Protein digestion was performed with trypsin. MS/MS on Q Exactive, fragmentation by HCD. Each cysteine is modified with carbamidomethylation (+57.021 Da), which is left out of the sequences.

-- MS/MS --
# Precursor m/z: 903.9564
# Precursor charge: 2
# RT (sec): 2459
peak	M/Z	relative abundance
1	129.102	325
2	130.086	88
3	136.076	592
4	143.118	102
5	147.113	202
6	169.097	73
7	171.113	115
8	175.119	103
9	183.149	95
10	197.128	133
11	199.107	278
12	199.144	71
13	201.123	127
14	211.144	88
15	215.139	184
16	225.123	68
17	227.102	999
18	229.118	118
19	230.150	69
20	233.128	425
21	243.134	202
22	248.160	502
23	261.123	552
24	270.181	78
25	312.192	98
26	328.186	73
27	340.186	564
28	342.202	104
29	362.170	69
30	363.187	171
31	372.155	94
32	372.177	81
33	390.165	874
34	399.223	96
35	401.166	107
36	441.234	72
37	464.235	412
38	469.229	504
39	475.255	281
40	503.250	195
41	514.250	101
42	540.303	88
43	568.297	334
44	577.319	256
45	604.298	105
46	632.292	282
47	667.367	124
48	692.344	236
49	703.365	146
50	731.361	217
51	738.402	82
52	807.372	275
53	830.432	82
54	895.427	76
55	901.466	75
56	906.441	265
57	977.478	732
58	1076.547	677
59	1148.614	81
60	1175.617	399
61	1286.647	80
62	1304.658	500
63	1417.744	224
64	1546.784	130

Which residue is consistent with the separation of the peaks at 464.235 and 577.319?
Between the peaks lies a gap of 113.084, matching leucine or isoleucine (L/I), for which the residue mass is 113.084.

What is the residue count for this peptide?
Peptide length = 16 residues.

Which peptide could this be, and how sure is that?
* YPEIEVVAVN(+0.98)DITDTK | high

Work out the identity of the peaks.
y1-H2O = 129.102; y1-NH3 = 130.086; imm. Y = 136.076; internal-VA-CO = 143.118; y1 = 147.113; internal-VA = 171.113; internal-IT-H2O = 197.128; internal-PE-CO = 199.107; internal-VV = 199.144; internal-EV-CO = 201.123; internal-IT = 215.139; internal-EI-H2O = 225.123; internal-PE = 227.102; internal-EV = 229.118; y2-H2O = 230.150; a2 = 233.128; internal-EI = 243.134; y2 = 248.160; b2 = 261.123; internal-VVA = 270.181; internal-EVV = 328.186; internal-PEI = 340.186; internal-IEV = 342.202; a3 = 362.170; y3 = 363.187; b3-H2O = 372.155; internal-EIE = 372.177; b3 = 390.165; internal-EVVA = 399.223; internal-AVN(+0.98)D = 401.166; y4 = 464.235; internal-PEIE = 469.229; a4 = 475.255; b4 = 503.250; internal-PEIEV = 568.297; y5 = 577.319; a5 = 604.298; b5 = 632.292; internal-PEIEVV = 667.367; y6 = 692.344; a6 = 703.365; b6 = 731.361; y7 = 807.372; b7 = 830.432; b8 = 901.466; y8 = 906.441; y9 = 977.478; y10 = 1076.547; y11 = 1175.617; y12-H2O = 1286.647; y12 = 1304.658; y13 = 1417.744; y14 = 1546.784

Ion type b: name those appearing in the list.
b2, b3, b4, b5, b6, b7 and b8.